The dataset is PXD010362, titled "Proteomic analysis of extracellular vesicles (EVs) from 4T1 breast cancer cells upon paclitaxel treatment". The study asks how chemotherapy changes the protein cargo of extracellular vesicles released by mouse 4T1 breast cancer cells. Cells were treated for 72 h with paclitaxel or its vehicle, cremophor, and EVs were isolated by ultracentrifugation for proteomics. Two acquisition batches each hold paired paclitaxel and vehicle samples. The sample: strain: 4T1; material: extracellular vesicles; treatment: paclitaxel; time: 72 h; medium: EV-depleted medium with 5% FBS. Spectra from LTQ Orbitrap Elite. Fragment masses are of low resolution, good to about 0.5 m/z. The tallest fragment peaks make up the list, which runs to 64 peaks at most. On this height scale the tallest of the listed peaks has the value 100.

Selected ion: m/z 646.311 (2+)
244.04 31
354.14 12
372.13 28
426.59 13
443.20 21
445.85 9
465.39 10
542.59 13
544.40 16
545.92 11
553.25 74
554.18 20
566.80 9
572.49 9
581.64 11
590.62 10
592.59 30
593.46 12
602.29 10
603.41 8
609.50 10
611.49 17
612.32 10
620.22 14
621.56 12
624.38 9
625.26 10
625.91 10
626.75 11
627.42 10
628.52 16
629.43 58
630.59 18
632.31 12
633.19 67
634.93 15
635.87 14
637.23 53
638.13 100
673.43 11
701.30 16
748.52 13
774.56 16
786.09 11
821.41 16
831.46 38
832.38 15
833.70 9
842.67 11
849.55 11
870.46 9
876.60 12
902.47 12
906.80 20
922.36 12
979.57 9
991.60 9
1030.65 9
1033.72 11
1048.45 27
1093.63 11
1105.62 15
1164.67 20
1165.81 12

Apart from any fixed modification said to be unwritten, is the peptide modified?
Yes. What should be reported: carbamidomethylation on C4.

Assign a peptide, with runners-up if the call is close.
{"SVNC[Carbamidomethyl]GTMVAQPK": 0.99}

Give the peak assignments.
244.04,y2
354.14,y3-H2O
372.13,y3
443.20,y4 or b4-H2O
553.25,y10 2+
602.29,b6-NH3
637.23,prec-H2O 2+
638.13,prec-NH3 2+
673.43,y6
774.56,y7
831.46,y8
832.38,y8 13C
849.55,b8
902.47,b9-H2O
991.60,y9
1048.45,b10
1105.62,y10

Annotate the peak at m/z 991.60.
Ion: y9. m/z: 991.60. Corresponds to the last 9 residues (CGTMVAQPK), charge 1+.

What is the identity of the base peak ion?
m/z 638.13 represents prec-NH3 2+, namely the whole peptide after loss of ammonia.

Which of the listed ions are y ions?
y2, y3, y6, y7, y8, y9 and y10.

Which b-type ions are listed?
b8 and b10.